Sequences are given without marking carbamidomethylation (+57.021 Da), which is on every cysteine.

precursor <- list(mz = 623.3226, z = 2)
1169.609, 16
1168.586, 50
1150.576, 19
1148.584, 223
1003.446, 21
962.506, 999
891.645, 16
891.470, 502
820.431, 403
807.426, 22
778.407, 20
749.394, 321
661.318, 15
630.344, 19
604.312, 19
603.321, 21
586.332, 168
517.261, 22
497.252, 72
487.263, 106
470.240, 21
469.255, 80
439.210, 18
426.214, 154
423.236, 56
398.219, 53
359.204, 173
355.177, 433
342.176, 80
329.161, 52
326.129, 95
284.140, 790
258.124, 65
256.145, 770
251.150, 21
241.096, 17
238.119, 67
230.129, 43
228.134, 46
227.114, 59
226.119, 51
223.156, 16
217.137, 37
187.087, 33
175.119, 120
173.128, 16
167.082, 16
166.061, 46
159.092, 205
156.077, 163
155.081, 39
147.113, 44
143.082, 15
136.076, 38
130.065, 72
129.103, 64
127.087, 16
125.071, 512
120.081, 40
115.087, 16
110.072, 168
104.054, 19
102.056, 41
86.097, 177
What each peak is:
175.119: y1 +R
359.204: y3 +PS
487.263: y4 +Q
586.332: y5 +V
749.394: y6 +Y
820.431: y7 +A
891.470: y8 +A
962.506: y9 +A
1148.584: y10 +W
284.140: b2 +PW
355.177: b3 +A
426.214: b4 +A
497.252: b5 +A
342.176: y3-NH3
469.255: y4-H2O
470.240: y4-NH3
256.145: a2
398.219: a4
115.087: internal AA-CO
143.082: internal AA
226.119: internal QP
228.134: internal VQ
230.129: internal WA-CO
258.124: internal WA
329.161: internal WAA
136.076: immonium Y
159.092: immonium W
Match: PWAAAYVQPSR
Assignment confidence: 99%
Formula: C58H84N16O15
Calculated monoisotopic mass: 1244.6302 Da
Explained intensity: 74%
Backbone bonds with an ion: 9 of 10
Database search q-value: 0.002
Species: Paracoccus denitrificans
Stretches of unproven order: P9-S10

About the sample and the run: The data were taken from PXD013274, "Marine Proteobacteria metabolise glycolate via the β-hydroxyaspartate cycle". Sample source (organism): Paracoccus denitrificans PD1222. The study asks how marine Proteobacteria assimilate glyoxylate derived from glycolate, and proposes the β-hydroxyaspartate cycle. The proteome of Paracoccus denitrificans grown on glycolate was compared with growth on succinate, with four replicate cultures per carbon source. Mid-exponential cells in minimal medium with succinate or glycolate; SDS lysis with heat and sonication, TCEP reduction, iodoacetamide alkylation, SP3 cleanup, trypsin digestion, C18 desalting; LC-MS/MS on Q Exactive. The sample: strain: PD1222; material: cells; time: mid-exponential phase; extract: SDS lysate, tryptic peptides (SP3). Peptides were produced with trypsin as the protease. Note that the instrument was Q Exactive.